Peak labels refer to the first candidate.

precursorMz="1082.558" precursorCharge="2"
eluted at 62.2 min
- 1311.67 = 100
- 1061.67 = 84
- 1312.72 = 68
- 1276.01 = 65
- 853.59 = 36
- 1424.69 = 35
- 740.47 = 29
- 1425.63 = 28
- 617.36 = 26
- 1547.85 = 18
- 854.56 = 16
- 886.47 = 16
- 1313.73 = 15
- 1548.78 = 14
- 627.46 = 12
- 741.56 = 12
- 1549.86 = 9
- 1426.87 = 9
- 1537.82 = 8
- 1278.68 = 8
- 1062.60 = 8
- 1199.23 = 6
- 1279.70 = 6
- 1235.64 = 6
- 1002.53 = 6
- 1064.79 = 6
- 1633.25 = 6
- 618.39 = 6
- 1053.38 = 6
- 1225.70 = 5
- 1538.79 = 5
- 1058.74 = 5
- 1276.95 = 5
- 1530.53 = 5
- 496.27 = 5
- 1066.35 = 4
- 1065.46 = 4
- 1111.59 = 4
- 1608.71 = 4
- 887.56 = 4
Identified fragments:
617.36: y5+
886.47: y8+ +PTA
1311.67: y12+
1424.69: y13+ +L
1537.82: y14+ +I
1608.71: y15+ +A
627.46: b6+
740.47: b7+ +I
853.59: b8+ +L
1278.68: b12+
1547.85: b15+ +PTA
618.39: y5+ M+1
741.56: b7+ M+1
854.56: b8+ M+1
887.56: y8+ M+1
1279.70: b12+ M+1
1312.72: y12+ M+1
1425.63: y13+ M+1
1538.79: y14+ M+1
1548.78: b15+ M+1
Proposed peptide: IEELAAILPAEQPTAPEEDK (high, 90%)
Mods: none | Molecular formula: C95H154N22O35 | Intensity explained: 63% | Backbone bonds with an ion: 6 of 19 | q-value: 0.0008 | Protein: (E3-independent) E2 ubiquitin-conjugating enzyme UBE2O (Ube2o, Q6ZPJ3) | Measured neutral mass: 2163.101 Da | Order not fixed by the main ion series: I1-A5, P9-Q12, P13-A15, P16-K20

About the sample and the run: Organism: Mus musculus. Sample conditions: run type: fraction series; material: brain; extract: whole proteome, in-gel tryptic digest; fraction: 3. For digestion, trypsin was used. Spectra were acquired by CID fragmentation; the instrument was LTQ Orbitrap. Fragments were measured at unit resolution, so match them within 0.5 m/z.